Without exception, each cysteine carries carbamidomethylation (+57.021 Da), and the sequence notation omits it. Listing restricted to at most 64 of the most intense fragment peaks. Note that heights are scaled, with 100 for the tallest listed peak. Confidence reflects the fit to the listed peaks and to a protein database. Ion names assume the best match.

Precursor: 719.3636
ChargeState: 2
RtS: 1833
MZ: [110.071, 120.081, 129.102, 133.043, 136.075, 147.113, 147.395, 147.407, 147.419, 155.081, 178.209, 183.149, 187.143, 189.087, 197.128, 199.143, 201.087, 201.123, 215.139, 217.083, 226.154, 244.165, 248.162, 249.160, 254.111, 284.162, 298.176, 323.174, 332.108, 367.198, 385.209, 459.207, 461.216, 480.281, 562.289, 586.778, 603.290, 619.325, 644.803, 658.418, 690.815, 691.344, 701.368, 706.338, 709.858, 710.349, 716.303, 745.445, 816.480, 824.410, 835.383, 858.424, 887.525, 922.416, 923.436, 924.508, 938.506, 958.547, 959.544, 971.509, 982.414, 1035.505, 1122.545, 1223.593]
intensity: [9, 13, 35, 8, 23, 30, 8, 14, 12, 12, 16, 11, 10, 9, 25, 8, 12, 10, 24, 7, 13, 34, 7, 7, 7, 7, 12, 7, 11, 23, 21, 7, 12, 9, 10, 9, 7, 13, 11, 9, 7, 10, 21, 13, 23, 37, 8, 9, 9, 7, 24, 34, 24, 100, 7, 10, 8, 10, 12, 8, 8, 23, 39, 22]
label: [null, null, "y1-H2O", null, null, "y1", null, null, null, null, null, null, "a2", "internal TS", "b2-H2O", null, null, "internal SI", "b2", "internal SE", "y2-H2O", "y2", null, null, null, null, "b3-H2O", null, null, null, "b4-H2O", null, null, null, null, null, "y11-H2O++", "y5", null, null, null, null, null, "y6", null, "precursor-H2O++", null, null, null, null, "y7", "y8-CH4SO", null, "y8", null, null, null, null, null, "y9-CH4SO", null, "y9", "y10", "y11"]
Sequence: LTTSISESLDM[+15.9949]PK
Estimated confidence: confident, 99%
Precursor mass error: +4.0 ppm; Bonds covered: 9 of 12; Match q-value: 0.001; Cleavage: one end was not made by the enzyme; Order taken from the database: L1-T2, L9-M11

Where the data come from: Sample conditions: run type: standard; material: synthetic tryptic peptide pool. Fragmentation was carried out by HCD, with Orbitrap Fusion ETD as the instrument. Source: synthetic peptides.